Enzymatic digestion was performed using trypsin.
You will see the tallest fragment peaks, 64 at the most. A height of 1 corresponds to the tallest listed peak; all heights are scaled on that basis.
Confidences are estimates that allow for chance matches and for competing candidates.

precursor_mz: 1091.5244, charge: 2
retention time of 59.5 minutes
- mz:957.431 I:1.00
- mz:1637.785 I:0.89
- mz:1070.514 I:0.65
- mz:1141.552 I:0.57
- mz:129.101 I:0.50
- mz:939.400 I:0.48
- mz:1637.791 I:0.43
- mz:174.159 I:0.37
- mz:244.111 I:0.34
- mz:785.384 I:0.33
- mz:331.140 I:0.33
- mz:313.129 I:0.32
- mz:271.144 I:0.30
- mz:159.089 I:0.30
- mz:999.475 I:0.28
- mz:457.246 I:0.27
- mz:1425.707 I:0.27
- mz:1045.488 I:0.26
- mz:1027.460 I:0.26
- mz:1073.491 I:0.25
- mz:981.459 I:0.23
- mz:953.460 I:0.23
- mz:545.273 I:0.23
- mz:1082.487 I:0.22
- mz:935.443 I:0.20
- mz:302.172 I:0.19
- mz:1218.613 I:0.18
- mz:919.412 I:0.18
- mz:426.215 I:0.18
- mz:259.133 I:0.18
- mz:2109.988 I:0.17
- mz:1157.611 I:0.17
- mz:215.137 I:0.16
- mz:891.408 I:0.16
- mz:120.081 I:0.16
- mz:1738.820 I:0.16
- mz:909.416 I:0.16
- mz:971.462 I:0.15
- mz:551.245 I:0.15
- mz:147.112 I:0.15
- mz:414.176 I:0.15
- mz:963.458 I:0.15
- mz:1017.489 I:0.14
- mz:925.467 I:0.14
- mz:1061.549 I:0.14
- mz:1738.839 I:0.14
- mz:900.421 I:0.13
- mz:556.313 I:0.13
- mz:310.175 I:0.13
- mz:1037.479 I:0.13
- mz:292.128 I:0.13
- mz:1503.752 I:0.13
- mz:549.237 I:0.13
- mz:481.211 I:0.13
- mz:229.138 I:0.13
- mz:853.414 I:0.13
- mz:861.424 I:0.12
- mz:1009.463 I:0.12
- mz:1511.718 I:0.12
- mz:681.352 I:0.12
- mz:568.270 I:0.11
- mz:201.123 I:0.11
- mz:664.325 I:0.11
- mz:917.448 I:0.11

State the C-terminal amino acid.
Lysine, written K.

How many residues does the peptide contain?
20 amino acid residues.

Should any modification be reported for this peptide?
No, there is none to report.

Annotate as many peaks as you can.
147.112 y1 +K | 310.175 y2 +Y | 457.246 y3 +F | 556.313 y4 +V | 785.384 y6 +ND | 900.421 y7 +D | 957.431 y8 +G | 1070.514 y9 +I | 1141.552 y10 +A | 1425.707 y13 +GNL | 1637.785 y15 +PD | 1738.820 y16 +T | 244.111 b2 +GW | 331.140 b3 +S | 545.273 b5 +IT | 1511.718 b15 | 129.101 y1-H2O | 917.448 y17-H2O++ | 313.129 b3-H2O | 426.215 b4-H2O | 201.123 SI internal | 215.137 IT internal | 302.172 SIT internal | 568.270 PDGNLA internal | 120.081 imm. F | 159.089 imm. W

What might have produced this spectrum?
  GWSITPDGNLAIGDNDVFYK, 0.99

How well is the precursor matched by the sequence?
Calculated m/z: 1091.5262; error: -1.6 ppm.

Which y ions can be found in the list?
y1, y2, y3, y4, y6, y7, y8, y9, y10, y13, y15 and y16.